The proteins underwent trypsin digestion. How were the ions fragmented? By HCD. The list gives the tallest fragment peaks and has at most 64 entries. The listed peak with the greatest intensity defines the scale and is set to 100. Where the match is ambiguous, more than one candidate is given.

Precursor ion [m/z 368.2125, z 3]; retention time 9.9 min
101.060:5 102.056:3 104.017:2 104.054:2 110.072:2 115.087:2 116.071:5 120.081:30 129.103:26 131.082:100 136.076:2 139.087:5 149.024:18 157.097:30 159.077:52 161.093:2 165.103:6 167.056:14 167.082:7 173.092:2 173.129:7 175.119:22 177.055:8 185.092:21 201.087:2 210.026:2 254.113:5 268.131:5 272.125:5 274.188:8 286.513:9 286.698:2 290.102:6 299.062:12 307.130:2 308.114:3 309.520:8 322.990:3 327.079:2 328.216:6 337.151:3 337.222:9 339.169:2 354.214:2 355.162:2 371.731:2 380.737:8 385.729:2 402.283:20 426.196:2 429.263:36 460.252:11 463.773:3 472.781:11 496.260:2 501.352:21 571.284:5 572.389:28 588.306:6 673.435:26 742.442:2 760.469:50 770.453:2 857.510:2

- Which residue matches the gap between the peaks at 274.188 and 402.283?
  Observed 128.095, residue mass 128.095, matched to lysine (K).

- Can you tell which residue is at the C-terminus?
  That is arginine (R).

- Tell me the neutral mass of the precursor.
  Multiplying (m/z − 1.00728) by 3 gives a neutral mass of 1101.616 Da.

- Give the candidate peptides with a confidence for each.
  1. SASPSTAVKVR [0.99]

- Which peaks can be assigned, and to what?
  175.119 = y1 | 274.188 = y2 | 402.283 = y3 | 501.352 = y4 | 572.389 = y5 | 286.698 = y5²⁺ | 673.435 = y6 | 337.222 = y6²⁺ | 760.469 = y7 | 380.737 = y7²⁺ | 429.263 = y8²⁺ | 286.513 = y8³⁺ | 472.781 = y9²⁺ | 159.077 = b2 | 328.216 = y6-H2O²⁺ | 371.731 = y7-H2O²⁺ | 463.773 = y9-H2O²⁺ | 131.082 = a2 | 157.097 = internal SP-CO | 167.082 = internal SP-H2O | 173.092 = internal TA | 185.092 = internal SP | 254.113 = internal SPS-H2O | 272.125 = internal SPS